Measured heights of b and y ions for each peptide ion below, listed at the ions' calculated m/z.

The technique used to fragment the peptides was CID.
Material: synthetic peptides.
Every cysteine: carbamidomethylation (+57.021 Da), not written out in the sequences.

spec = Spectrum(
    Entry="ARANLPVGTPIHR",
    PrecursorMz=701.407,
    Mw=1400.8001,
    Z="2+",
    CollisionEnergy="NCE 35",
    MZ=[228.146,299.183,312.178,413.226,425.262,438.756,440.754,489.280,495.298,522.315,526.310,552.320,587.838,614.352,623.362,665.889,680.384,722.431,779.452,876.505,880.500,977.553,989.589,1090.637,1103.632,1174.669,1227.696],
    RelativeIntensity=[6,4,6,8,2,6,2,2,2,25,14,2,3,15,14,8,27,9,11,100,20,12,12,39,8,28,68],
    ann=["b2","b3","y2","b4","y3","y8²⁺","b9²⁺","b10²⁺","y9²⁺","y4","b5","y10²⁺","y11²⁺","b12²⁺","y5","y12²⁺","y6","b7","y7","y8","b9","b10","y9","b11","y10","y11","b12"]
)

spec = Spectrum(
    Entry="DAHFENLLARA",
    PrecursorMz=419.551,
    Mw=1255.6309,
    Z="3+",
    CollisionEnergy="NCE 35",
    MZ=[215.642,246.156,272.184,317.193,329.206,357.646,430.277,470.730,471.199,506.248,543.361,584.299,600.241,714.284,827.368],
    RelativeIntensity=[16,3,4,98,2,7,100,1,56,2,4,3,6,18,26],
    ann=["y4²⁺","y2","y5²⁺","y3","y6²⁺","b6²⁺","y4","b8²⁺","b4","b9²⁺","y5","b10²⁺","b5","b6","b7"]
)

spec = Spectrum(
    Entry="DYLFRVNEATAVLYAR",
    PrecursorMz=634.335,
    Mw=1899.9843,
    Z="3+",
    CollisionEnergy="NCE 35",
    MZ=[246.156,261.655,279.098,311.190,346.708,392.182,397.232,397.713,409.219,432.751,497.272,519.256,522.303,539.250,554.775,603.828,605.299,621.372,640.817,681.878,690.351,692.409,695.351,746.893,755.412,793.457,794.420,811.954,828.425,863.944,864.494,908.462,1037.505,1108.542,1209.590,1280.627],
    RelativeIntensity=[6,1,8,2,1,6,3,1,62,2,3,5,58,9,20,3,27,41,13,29,83,18,2,100,17,13,9,28,16,3,9,3,2,2,1,2],
    ann=["y2","y4²⁺","b2","y5²⁺","y6²⁺","b3","y7²⁺","b6²⁺","y3","y8²⁺","y9²⁺","b8²⁺","y4","b4","b9²⁺","y11²⁺","b10²⁺","y5","b11²⁺","y12²⁺","b12²⁺","y6","b5","b13²⁺","y13²⁺","y7","b6","y14²⁺","b14²⁺","b15²⁺","y8","b7","b8","b9","b10","b11"]
)

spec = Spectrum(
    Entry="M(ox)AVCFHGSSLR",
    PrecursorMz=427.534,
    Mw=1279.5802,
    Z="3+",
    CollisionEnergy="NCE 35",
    MZ=[219.080,318.148,328.677,381.657,402.212,410.167,482.227,519.289,531.761,567.280],
    RelativeIntensity=[10,10,10,5,19,19,57,19,100,38],
    ann=["b2","b3","y6²⁺","b6²⁺","y7²⁺","b7²⁺","y8²⁺","y5","y9²⁺","y10²⁺"]
)

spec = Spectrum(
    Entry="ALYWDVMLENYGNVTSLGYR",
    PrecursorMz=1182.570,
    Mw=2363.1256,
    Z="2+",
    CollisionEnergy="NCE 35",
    MZ=[395.204,508.288,534.271,595.320,622.307,649.298,696.367,748.366,795.436,808.891,858.425,879.407,909.479,966.500,992.491,1008.978,1090.510,1121.534,1129.564,1147.052,1235.577,1243.607,1372.649,1398.640,1455.661,1485.733,1569.704,1616.774,1668.773,1715.842,1769.820,1830.869,1856.852,1969.936],
    RelativeIntensity=[44,21,3,44,1,6,86,15,23,4,1,21,34,100,29,7,7,35,43,2,14,70,64,42,9,38,8,28,42,6,18,6,3,13],
    ann=["y3","y4","b4","y5","y11²⁺","b5","y6","b6","y7","y14²⁺","y15²⁺","b7","y8","y9","b8","y17²⁺","y18²⁺","b9","y10","y19²⁺","b10","y11","y12","b11","b12","y13","b13","y14","b14","y15","b15","y16","b16","b17"]
)

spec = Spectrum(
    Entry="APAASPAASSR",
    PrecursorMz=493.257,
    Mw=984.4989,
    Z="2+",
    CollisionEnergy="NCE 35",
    MZ=[169.097,240.134,246.132,294.659,311.171,338.175,349.183,398.203,409.212,420.220,457.738,566.293,588.310,637.330,675.342,746.379,817.416],
    RelativeIntensity=[19,26,1,4,23,8,6,47,8,10,98,1,100,4,66,26,40],
    ann=["b2","b3","y5²⁺","y6²⁺","b4","y7²⁺","y3","b5","y9²⁺","y4","y10²⁺","b7","y6","b8","y7","y8","y9"]
)

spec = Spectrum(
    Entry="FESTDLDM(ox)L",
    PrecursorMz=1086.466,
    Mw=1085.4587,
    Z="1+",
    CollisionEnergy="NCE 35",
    MZ=[394.164,507.248,580.225,622.275,693.309,723.323,808.336,810.355,939.398,955.371],
    RelativeIntensity=[8,14,11,19,29,15,73,54,3,100],
    ann=["y3","y4","b5","y5","b6","y6","b7","y7","y8","b8"]
)

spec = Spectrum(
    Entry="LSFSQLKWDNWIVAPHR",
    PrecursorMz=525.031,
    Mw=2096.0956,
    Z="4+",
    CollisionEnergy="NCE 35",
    MZ=[201.123,205.119,240.638,290.172,346.714,409.231,431.888,439.753,480.268,495.774,496.775,512.281,554.967,563.282,579.336,583.978,610.309,633.000,641.669,647.328,662.011,676.366,692.420,703.349,759.891,804.461,809.425],
    RelativeIntensity=[6,2,2,5,3,20,1,1,15,2,2,2,1,2,46,5,3,100,1,4,31,2,5,28,9,1,4],
    ann=["b2","y3²⁺","y4²⁺","y5²⁺","y6²⁺","y3","y10³⁺","y7²⁺","y4","b8²⁺","y8²⁺","y12³⁺","y13³⁺","b5","y5","y14³⁺","b10²⁺","y15³⁺","b16³⁺","y10²⁺","y16³⁺","b6","y6","b11²⁺","b12²⁺","b7","b13²⁺"]
)